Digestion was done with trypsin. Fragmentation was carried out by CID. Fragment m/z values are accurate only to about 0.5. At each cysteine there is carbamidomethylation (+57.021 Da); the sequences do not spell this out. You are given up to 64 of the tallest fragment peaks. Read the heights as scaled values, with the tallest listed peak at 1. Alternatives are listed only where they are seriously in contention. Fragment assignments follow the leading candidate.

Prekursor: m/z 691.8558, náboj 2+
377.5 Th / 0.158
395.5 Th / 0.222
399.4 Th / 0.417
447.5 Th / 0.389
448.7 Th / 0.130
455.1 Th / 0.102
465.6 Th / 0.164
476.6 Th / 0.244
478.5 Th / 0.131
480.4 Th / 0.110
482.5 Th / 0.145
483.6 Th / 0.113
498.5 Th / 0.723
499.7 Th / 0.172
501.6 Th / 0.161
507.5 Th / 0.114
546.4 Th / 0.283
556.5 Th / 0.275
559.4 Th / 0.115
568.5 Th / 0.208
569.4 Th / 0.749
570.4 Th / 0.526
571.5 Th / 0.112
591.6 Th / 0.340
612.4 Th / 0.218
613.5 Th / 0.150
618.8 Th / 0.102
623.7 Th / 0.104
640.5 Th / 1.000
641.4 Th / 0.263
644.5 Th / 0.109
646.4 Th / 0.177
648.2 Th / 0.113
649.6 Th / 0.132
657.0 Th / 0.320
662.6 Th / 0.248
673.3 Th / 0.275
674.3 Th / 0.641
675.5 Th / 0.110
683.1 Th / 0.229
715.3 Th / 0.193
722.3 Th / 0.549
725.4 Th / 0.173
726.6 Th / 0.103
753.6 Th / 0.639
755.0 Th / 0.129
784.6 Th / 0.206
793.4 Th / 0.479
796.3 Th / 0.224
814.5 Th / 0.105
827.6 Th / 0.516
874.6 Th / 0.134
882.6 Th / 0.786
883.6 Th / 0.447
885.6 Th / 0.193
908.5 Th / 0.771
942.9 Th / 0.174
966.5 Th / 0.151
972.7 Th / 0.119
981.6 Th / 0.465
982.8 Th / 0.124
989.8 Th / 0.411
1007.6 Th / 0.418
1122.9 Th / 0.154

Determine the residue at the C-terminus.
Arginine (R).

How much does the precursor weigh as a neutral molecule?
1381.697 Da, the result of (m/z minus 1.00728) times 2.

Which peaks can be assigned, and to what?
377.5 y7++; 399.4 y3+; 480.4 y4-H2O+; 498.5 y4+; 499.7 y4+ M+1; 569.4 y5+; 612.4 b7-H2O+; 640.5 y6+; 641.4 y6+ M+1; 683.1 precursor-H2O++; 725.4 b8-H2O+; 753.6 y7+; 814.5 b9+; 882.6 y8+; 883.6 y8+ M+1; 885.6 b10+; 966.5 b11-H2O+; 981.6 y9+; 982.8 y9+ M+1

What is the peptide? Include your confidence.
GTGGEVELAAVHSR - near certain, 99%

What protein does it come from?
Esterase (SLIV_07595, A0ABM5QXM2), residues 226 to 239.